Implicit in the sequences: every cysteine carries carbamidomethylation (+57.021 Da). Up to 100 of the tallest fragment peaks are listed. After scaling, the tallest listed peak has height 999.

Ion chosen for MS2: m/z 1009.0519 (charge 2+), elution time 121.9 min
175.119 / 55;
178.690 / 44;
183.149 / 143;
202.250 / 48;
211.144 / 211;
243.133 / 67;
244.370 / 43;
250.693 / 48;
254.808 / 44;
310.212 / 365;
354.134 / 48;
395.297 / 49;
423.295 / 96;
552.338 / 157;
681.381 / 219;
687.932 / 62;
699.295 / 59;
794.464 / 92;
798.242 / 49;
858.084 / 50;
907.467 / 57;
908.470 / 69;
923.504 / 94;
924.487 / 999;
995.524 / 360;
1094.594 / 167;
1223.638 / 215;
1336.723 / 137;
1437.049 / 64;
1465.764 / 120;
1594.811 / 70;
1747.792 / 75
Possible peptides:
1. PLVIEEIEVAPPQANELR	firm
Mods: none | Elemental formula: C90H149N23O29 | Monoisotopic mass: 2016.0892 Da | Precursor mass error: +0.0 ppm | Bond coverage: 10 of 17 | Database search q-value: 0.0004 | Source protein: Alcohol dehydrogenase 1 (LOC115566466, A0A671WN04) | Order taken from the database: P1-L2, P11-L17
Labelled peaks:
| m/z | ion |
|---|---|
| 175.119 | y1 |
| 183.149 | a2 |
| 211.144 | b2 |
| 243.133 | int(IE) |
| 310.212 | b3 |
| 423.295 | b4 |
| 552.338 | b5 |
| 681.381 | b6 |
| 794.464 | b7 |
| 907.467 | y8-NH3 |
| 923.504 | b8 |
| 924.487 | y8 |
| 995.524 | y9 |
| 1094.594 | y10 |
| 1223.638 | y11 |
| 1336.723 | y12 |
| 1465.764 | y13 |
| 1594.811 | y14 |

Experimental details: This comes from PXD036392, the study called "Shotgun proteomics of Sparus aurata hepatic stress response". The biological material was derived from Sparus aurata. Experimental condition: material: liver; trial: hypoxia; time: 48 h. The digesting enzyme was trypsin. Measurements were performed with Q Exactive as the instrument.